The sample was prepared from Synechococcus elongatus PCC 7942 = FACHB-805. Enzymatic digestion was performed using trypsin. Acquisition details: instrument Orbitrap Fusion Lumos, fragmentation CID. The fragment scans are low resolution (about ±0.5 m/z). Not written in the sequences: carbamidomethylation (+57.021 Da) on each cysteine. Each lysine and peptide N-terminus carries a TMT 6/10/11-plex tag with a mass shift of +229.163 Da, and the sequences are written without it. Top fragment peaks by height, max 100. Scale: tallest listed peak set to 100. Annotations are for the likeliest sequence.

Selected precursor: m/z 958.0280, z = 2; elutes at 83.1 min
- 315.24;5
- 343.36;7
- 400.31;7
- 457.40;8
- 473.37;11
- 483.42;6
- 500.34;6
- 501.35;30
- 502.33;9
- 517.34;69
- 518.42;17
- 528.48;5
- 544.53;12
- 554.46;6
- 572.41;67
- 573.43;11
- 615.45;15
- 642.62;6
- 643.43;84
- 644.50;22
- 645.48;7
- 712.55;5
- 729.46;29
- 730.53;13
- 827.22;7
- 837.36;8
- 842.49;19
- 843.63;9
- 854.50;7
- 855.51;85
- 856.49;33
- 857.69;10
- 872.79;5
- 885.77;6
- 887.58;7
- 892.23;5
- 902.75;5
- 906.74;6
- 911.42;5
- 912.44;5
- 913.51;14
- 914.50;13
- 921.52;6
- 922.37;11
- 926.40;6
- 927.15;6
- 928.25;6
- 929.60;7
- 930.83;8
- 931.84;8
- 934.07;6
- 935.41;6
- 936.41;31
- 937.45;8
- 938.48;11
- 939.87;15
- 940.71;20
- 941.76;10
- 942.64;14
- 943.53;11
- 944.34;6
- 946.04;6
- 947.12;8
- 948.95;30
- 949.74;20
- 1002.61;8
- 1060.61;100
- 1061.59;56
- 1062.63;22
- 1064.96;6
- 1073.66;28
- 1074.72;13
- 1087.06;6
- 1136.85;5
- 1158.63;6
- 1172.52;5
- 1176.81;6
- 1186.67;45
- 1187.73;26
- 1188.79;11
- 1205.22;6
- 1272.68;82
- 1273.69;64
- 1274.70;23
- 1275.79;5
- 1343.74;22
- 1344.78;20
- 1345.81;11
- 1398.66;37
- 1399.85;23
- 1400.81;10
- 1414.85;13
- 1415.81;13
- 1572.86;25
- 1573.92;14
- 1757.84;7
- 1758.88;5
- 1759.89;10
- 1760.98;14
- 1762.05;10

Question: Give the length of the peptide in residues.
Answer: Residues: 17.

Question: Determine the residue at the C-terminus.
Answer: Arginine, i.e. R.

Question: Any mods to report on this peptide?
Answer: No modification to report.

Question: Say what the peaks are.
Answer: {"y5": 517.34, "y7": 729.46, "y8": 842.49, "y9": 913.51, "y9 2+": 457.40, "y10": 1060.61, "y12": 1272.68, "y13": 1343.74, "y14": 1414.85, "y16": 1572.86, "b1": 343.36, "b2": 400.31, "b3": 501.35, "b4": 572.41, "b5": 643.43, "b7": 855.51, "b8": 1002.61, "b9": 1073.66, "b10": 1186.67, "b12": 1398.66, "y5-NH3": 500.34, "b3-H2O": 483.42, "b4-H2O": 554.46, "b7-H2O": 837.36, "a1": 315.24, "a3": 473.37, "a5": 615.45, "a6": 712.55, "p-H2O 2+": 948.95, "b3 M+1": 502.33, "y5 M+1": 518.42, "b4 M+1": 573.43, "b5 M+1": 644.50, "y7 M+1": 730.53, "y8 M+1": 843.63, "b7 M+1": 856.49, "y10 M+1": 1061.59, "b9 M+1": 1074.72, "b10 M+1": 1187.73, "y12 M+1": 1273.69, "y13 M+1": 1344.78, "b12 M+1": 1399.85, "y14 M+1": 1415.81, "y16 M+1": 1573.92}

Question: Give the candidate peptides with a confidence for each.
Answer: LGTAAPDFALPDVVSGR
Conf.: secure

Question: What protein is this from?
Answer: Thioredoxin domain-containing protein (Synpcc7942_1730, Q31MF9), residues 12 to 28 (shared; other genes: 1).

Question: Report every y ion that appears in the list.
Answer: y5, y7, y8, y9, y10, y12, y13, y14 and y16.

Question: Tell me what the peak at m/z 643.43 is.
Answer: The m/z 643.43 peak is b5, meaning the first 5 residues (LGTAA), charge 1+.